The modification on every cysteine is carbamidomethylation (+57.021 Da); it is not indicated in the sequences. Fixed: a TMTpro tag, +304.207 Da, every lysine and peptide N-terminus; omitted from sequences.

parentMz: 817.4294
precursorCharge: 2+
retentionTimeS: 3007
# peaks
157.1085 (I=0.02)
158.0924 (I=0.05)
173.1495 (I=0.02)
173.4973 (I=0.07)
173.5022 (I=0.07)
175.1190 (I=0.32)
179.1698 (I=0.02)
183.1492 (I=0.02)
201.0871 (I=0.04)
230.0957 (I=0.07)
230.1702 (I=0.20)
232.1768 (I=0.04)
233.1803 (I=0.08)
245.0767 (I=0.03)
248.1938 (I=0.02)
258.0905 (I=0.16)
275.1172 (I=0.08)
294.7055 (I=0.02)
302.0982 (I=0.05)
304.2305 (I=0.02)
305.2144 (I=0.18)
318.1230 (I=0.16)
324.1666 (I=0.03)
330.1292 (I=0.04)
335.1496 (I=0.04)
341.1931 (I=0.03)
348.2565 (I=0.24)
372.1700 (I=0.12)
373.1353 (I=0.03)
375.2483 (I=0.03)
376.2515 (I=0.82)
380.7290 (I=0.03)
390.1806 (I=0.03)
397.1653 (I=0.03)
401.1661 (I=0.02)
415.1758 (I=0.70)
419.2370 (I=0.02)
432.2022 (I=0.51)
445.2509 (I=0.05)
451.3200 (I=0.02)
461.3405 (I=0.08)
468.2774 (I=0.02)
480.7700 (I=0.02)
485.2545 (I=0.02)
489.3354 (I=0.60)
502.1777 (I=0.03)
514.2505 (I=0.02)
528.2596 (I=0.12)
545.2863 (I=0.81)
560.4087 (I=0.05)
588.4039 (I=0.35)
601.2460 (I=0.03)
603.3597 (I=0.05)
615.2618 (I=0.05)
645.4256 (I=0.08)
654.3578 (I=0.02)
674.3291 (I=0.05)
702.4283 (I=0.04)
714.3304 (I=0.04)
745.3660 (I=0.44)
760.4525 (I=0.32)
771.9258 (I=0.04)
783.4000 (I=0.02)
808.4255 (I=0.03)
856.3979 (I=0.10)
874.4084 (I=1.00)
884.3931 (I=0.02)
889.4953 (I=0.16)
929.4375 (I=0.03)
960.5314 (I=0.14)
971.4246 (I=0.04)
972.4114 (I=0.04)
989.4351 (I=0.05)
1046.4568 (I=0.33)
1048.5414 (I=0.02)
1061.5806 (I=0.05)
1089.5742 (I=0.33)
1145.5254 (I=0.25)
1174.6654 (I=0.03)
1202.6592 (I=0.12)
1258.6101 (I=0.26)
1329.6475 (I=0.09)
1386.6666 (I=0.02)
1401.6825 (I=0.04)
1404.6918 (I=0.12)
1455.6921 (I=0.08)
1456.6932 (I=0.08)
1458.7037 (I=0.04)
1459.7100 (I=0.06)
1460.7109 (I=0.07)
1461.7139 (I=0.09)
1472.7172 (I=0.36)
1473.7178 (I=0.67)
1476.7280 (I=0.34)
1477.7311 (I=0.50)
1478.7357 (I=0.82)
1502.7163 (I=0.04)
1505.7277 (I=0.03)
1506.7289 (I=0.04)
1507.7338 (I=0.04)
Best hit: ALVGDEAELPCR
Estimated confidence: 0.99
Modifications: only the fixed ones
Theoretical neutral mass: 1632.8466 Da
Matched intensity: 65%
Cleavages seen: 11 of 11
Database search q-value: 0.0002
Protein match: Myelin-oligodendrocyte glycoprotein (Mog, Q63345)
Precursor neutral mass: 1632.844 Da
Order taken from the database: none
Peak labels:
| m/z | ion |
|---|---|
| 157.1085 | y1-H2O |
| 158.0924 | y1-NH3 |
| 175.1190 | y1 |
| 201.0871 | int EA |
| 230.0957 | int PC-CO |
| 245.0767 | int DE |
| 258.0905 | int PC |
| 302.0982 | int GDE |
| 305.2144 | cleaved tag |
| 318.1230 | y2-NH3 |
| 330.1292 | int EAE |
| 335.1496 | y2 |
| 348.2565 | a1 |
| 373.1353 | int GDEA |
| 376.2515 | b1 |
| 401.1661 | int VGDE |
| 415.1758 | y3-NH3 |
| 432.2022 | y3 |
| 461.3405 | a2 |
| 489.3354 | b2 |
| 528.2596 | y4-NH3 |
| 545.2863 | y4 |
| 560.4087 | a3 |
| 588.4039 | b3 |
| 645.4256 | b4 |
| 674.3291 | y5 |
| 745.3660 | y6 |
| 760.4525 | b5 |
| 808.4255 | parent-H2O 2+ |
| 856.3979 | y7-H2O |
| 874.4084 | y7 |
| 889.4953 | b6 |
| 960.5314 | b7 |
| 971.4246 | y8-H2O |
| 972.4114 | y8-NH3 |
| 989.4351 | y8 |
| 1046.4568 | y9 |
| 1061.5806 | a8 |
| 1089.5742 | b8 |
| 1145.5254 | y10 |
| 1174.6654 | a9 |
| 1202.6592 | b9 |
| 1258.6101 | y11 |

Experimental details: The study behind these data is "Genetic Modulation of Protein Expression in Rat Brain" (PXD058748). The sample is from Rattus norvegicus. Conditions of this sample: material: whole brain. Digestion was done with trypsin. Fragmentation by HCD; spectra measured on Orbitrap Fusion.